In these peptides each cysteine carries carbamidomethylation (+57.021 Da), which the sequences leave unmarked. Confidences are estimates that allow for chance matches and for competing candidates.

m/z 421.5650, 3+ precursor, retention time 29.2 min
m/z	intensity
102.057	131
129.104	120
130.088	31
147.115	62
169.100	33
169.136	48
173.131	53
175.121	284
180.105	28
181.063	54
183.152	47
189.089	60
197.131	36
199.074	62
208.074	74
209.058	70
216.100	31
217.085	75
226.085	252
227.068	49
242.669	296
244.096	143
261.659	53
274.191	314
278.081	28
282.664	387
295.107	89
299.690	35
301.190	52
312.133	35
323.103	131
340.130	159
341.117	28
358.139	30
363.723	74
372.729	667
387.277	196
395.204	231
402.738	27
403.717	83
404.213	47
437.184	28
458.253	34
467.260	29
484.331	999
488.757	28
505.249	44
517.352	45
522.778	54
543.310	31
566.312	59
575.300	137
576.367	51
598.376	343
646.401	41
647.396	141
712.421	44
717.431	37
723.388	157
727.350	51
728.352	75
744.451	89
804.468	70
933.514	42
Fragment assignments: [(102.06, "immonium E"), (129.10, "y1-H2O"), (130.09, "y1-NH3"), (147.12, "y1"), (173.13, "a2"), (402.74, "y7^2"), (458.25, "y8-H2O^2"), (467.26, "y8^2"), (517.35, "y4"), (522.78, "y9-H2O^2"), (575.30, "y10^2"), (646.40, "y5"), (717.43, "y6"), (804.47, "y7"), (933.51, "y8")]
Sequences that fit: {"LSEESAETLRK": 0.90}
Molecular formula: C52H91N15O21
Taxon: Carnobacterium maltaromaticum
Neutral mass: 1261.673 Da
Apparently also in the isolation window: ENNPIVR/2 at m/z 421.24, with y1 175.12, b2 244.10, y2 274.19, b3 358.14, y3 387.28, y4 484.33, y5 598.38, y6 712.42

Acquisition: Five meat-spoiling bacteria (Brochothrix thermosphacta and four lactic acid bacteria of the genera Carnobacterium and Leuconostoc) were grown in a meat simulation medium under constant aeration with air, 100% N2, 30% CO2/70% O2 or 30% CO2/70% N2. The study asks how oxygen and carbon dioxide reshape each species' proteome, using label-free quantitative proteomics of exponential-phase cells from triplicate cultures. Experimental condition: material: bacterial cells; medium: meat simulation medium; time: exponential growth phase. Proteins were proteolysed with trypsin. The spectra come from Q Exactive HF-X, and fragmentation was by HCD.